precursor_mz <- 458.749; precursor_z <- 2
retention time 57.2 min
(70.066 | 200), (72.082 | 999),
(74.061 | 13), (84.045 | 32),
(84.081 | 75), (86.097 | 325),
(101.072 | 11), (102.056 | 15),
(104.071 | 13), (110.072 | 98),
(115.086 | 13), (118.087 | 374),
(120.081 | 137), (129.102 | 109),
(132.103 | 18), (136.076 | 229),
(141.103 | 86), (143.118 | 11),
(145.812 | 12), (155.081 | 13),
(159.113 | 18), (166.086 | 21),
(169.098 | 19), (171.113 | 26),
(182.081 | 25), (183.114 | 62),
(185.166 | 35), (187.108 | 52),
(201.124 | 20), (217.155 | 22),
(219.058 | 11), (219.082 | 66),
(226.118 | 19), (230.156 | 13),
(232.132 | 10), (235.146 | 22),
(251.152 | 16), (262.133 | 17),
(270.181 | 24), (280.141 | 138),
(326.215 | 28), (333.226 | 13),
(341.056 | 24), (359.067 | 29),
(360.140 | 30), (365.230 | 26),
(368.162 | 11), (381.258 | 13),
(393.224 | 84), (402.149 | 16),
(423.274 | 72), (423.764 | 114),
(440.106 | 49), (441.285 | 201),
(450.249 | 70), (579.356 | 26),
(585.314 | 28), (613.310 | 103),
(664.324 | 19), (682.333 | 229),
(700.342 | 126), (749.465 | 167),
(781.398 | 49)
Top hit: AAHLGYSVV
Estimated confidence: 99%
Modifications: none; Calculated mass: 915.4814 Da; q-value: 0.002; Protein: Ribonuclease P protein subunit p30 (RPP30, P78346); Residues whose order the peaks leave open: A1-H3
Annotated peaks: 72.08 is imm V | 86.10 is imm L/I | 110.07 is imm H | 115.09 is a2 | 118.09 is y1 | 136.08 is imm Y | 143.12 is int(LG-CO) | 159.11 is int(SV-CO) | 169.10 is int(SV-H2O) | 171.11 is int(LG) | 187.11 is int(SV) | 217.16 is y2 | 251.15 is int(HL) | 262.13 is b3-H2O | 280.14 is b3 | 365.23 is a4 | 393.22 is b4 | 450.25 is b5 | 585.31 is a6 | 613.31 is b6 | 682.33 is b7-H2O | 700.34 is b7 | 781.40 is b8-H2O

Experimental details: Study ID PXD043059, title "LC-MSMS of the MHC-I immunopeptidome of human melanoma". Biological source: Homo sapiens. Recorded for this sample: extract: MHC class I immunoprecipitated peptides. There was no protease digestion in this experiment. Mass spectrometer used: orbitrap.